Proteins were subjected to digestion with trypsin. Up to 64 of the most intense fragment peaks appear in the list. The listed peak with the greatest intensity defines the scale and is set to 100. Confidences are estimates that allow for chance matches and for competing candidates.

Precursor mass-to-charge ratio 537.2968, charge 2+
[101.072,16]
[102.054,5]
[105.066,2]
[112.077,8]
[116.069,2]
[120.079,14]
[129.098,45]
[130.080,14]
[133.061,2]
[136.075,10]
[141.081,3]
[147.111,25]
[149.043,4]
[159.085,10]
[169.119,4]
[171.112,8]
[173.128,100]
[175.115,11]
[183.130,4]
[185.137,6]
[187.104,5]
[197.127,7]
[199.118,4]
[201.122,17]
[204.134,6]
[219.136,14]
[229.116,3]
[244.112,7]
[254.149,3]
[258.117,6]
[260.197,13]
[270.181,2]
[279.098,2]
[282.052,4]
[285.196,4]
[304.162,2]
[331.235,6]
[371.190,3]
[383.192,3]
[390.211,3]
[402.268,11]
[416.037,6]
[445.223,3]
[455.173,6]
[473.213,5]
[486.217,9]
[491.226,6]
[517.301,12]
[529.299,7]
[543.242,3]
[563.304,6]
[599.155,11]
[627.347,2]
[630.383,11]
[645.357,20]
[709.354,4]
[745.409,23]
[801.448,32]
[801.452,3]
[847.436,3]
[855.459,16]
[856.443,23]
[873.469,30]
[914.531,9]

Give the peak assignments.
y1 = 147.111; y2 = 260.197; y3 = 331.235; y4 = 402.268; y5 = 517.301; y6 = 630.383; y7 = 745.409; y8 = 873.469; b2 = 201.122; y8-H2O = 855.459; y8-NH3 = 856.443; a2 = 173.128; int(DL) = 229.116; int(LDAA) = 371.190; immonium Q = 101.072

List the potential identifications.
SIQDLDAAIK (confidence 0.99)

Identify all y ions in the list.
y1, y2, y3, y4, y5, y6, y7 and y8.

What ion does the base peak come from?
m/z 173.128 is labelled a2, which refers to the first 2 residues (SI), charge 1+, minus CO.